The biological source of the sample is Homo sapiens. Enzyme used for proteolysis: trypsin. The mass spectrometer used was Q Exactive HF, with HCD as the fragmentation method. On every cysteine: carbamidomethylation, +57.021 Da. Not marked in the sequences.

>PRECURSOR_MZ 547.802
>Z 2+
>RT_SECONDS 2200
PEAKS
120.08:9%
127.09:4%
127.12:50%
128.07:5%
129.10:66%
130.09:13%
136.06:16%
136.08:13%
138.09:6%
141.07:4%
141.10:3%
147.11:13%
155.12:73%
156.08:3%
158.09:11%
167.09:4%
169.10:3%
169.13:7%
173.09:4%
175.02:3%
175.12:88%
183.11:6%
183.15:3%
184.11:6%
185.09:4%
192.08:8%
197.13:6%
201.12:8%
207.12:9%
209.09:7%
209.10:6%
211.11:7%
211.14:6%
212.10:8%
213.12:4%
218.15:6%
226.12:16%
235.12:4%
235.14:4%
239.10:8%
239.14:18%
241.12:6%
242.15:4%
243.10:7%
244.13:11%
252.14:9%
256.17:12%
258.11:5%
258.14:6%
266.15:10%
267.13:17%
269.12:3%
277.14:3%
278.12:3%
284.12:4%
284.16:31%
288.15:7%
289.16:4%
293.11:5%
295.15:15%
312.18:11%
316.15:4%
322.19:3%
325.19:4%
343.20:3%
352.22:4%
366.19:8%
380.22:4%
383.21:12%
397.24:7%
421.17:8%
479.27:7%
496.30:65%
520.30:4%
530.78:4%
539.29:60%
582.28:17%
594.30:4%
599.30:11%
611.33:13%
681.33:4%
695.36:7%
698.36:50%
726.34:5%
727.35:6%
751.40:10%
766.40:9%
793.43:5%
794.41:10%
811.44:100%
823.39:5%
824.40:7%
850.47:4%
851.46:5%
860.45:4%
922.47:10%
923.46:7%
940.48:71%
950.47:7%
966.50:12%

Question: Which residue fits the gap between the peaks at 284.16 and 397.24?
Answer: That is a gap of 113.08, so it matches leucine or isoleucine (L/I) (residue mass 113.08).

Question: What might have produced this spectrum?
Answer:
- (+26.02)-KELSDIAHR, very likely, 90%

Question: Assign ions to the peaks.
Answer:
m/z 175.12: y1
m/z 312.18: y2
m/z 383.21: y3
m/z 496.30: y4
m/z 611.33: y5
m/z 698.36: y6
m/z 811.44: y7
m/z 940.48: y8
m/z 155.12: b1
m/z 284.16: b2
m/z 397.24: b3
m/z 599.30: b5
m/z 158.09: y1-NH3
m/z 295.15: y2-NH3
m/z 366.19: y3-NH3
m/z 479.27: y4-NH3
m/z 594.30: y5-NH3
m/z 681.33: y6-NH3
m/z 793.43: y7-H2O
m/z 794.41: y7-NH3
m/z 922.47: y8-H2O
m/z 923.46: y8-NH3
m/z 266.15: b2-H2O
m/z 267.13: b2-NH3
m/z 380.22: b3-NH3
m/z 582.28: b5-NH3
m/z 695.36: b6-NH3
m/z 766.40: b7-NH3
m/z 127.12: a1
m/z 256.17: a2
m/z 539.29: precursor-NH3++
m/z 183.11: internal LS-H2O
m/z 201.12: internal LS
m/z 209.10: internal AH
m/z 316.15: internal LSD
m/z 322.19: internal IAH

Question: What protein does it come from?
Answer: Fructose-bisphosphate aldolase A (ALDOA, P04075), residues 14 to 22.

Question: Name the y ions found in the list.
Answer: y1, y2, y3, y4, y5, y6, y7 and y8.

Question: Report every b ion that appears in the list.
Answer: b1, b2, b3 and b5.

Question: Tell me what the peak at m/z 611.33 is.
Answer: The peak at m/z 611.33 belongs to y5, i.e. the last 5 residues (DIAHR), charge 1+.